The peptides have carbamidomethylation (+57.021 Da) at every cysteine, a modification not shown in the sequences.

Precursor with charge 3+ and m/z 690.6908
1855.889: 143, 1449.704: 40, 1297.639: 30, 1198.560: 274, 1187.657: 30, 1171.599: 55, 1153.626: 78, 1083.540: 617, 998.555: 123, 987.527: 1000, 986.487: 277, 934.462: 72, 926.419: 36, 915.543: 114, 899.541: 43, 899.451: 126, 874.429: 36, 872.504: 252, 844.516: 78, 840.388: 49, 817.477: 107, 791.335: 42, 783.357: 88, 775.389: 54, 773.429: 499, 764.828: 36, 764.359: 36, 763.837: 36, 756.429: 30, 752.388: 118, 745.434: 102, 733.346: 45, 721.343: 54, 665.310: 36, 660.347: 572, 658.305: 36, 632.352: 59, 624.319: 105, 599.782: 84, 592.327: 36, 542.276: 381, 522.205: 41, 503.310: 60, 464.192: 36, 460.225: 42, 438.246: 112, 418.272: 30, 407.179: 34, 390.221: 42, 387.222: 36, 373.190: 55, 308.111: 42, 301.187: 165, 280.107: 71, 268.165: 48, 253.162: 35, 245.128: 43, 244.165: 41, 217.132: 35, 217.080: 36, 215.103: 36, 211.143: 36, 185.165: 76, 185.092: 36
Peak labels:
  244.165 y2
  301.187 y3
  438.246 y4
  624.319 y5
  752.388 y6
  899.451 y7
  986.487 y8
  1083.540 y9
  542.276 y9 2+
  1198.560 y10
  599.782 y10 2+
  1297.639 y11
  660.347 b5
  773.429 b6
  387.222 b6 2+
  872.504 b7
  987.527 b8
  1171.599 b10
  253.162 b2-NH3
  632.352 a5
  745.434 a6
  185.092 PS internal
  215.103 VD internal
  783.357 PSFQWH internal
Candidates, best first:
1. LRNFELVDPSFQWHGPK	confident, 99%
Modified residues: none | Chemical formula: C97H140N26O25 | Monoisotopic mass: 2069.0483 Da | Share of listed intensity explained: 71% | Cleavages seen: 11 of 16 | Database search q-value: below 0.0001 | Species: Sus scrofa | Measured neutral mass: 2069.051 Da | Order not shown by the fragments: L1-E5, P16-K17

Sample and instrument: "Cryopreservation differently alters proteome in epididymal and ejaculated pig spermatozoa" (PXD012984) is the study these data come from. Sample source (organism): Sus scrofa domesticus. Sample conditions: material: spermatozoa. Digestion protease: trypsin. MS/MS acquired on TripleTOF 5600.